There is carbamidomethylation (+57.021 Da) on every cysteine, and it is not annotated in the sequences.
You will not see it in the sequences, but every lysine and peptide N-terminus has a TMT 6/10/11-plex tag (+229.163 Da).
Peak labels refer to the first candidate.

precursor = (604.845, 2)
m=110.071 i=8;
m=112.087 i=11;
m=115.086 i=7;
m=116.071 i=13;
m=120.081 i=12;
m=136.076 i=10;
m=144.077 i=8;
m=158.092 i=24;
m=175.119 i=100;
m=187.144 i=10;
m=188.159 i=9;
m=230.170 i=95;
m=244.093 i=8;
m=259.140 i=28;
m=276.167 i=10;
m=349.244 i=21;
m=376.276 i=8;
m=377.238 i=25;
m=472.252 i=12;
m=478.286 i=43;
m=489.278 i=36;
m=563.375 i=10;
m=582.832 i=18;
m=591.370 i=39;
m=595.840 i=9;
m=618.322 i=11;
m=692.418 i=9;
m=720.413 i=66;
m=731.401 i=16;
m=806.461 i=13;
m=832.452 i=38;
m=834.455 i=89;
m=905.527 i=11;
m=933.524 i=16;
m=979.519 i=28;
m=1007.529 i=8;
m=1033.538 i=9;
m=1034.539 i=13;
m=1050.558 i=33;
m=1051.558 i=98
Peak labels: 175.119 = y_1 +R, 276.167 = y_2 +T, 489.278 = y_4 +NV, 618.322 = y_5 +E, 731.401 = y_6 +I, 832.452 = y_7 +T, 377.238 = b_1 +F, 478.286 = b_2 +T, 591.370 = b_3 +I, 720.413 = b_4 +E, 834.455 = b_5 +N, 933.524 = b_6 +V, 158.092 = y_1-NH3, 259.140 = y_2-NH3, 472.252 = y_4-NH3, 349.244 = a_1, 563.375 = a_3, 692.418 = a_4, 806.461 = a_5, 905.527 = a_6, 595.840 = parent-H2O++, 244.093 = internal EN, 112.087 = imm(R-NH3), 120.081 = imm(F), 230.170 = cleaved tag
Ranking: {"FTIENVTR": "very strong"}
Elemental formula: C51[13C]4H90N13[15N]O16 | Bond coverage: 7 of 7 | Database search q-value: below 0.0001 | Protein: RNA-binding protein PNO1 (PNO1, Q9NRX1) | Species: Homo sapiens | Neutral mass: 1207.675 Da

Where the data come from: The sample was prepared from Homo sapiens. The sample: strain: HEK293; material: cell lysate; treatment: anti-myc co-immunoprecipitation (PMP22 bait); extract: anti-myc immunoprecipitate; method: TMT 6-plex, MudPIT LC-MS/MS. The protease used was trypsin. Fragment ions were generated by HCD.